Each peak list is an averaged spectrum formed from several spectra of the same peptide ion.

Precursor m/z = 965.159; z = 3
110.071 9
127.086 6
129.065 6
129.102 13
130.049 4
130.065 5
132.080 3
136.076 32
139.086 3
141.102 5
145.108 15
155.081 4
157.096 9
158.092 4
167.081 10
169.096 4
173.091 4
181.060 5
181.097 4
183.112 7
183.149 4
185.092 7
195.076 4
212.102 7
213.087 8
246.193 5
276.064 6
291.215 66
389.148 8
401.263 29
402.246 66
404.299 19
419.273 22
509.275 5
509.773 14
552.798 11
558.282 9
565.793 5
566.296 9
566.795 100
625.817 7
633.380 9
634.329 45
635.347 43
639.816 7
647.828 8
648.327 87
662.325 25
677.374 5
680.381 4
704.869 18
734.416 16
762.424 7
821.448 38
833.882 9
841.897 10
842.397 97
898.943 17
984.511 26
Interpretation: (+144.10)-SEK(+144.10)EQQNYLC(+57.02)DIIYSVTDQK(+144.10)
Estimated probability: 99%
Modifications: an iTRAQ 4-plex tag on the N-terminus, an iTRAQ 4-plex tag on K3, carbamidomethylation on C10 and an iTRAQ 4-plex tag on K20 | Elemental formula: C117[13C]9H201N30[15N]3O42S | Calculated monoisotopic mass: 2892.4541 Da | Matched intensity: 72%
Annotated peaks:
- 136.076: Y immonium
- 145.108: cleaved tag
- 276.064: int. C(+57.02)D
- 291.215: y1
- 389.148: int. LC(+57.02)D
- 401.263: y2-H2O
- 402.246: y2-NH3
- 419.273: y2
- 509.773: b6++
- 558.282: b7-NH3++
- 566.795: b7++
- 633.380: b3
- 635.347: y4
- 639.816: b8-NH3++
- 648.327: b8++
- 704.869: b9++
- 734.416: y5
- 762.424: b4
- 821.448: y6
- 833.882: b11-NH3++
- 842.397: b11++
- 898.943: b12++
- 984.511: y7

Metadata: Sample organism: Plasmodium falciparum. Fragmentation = HCD.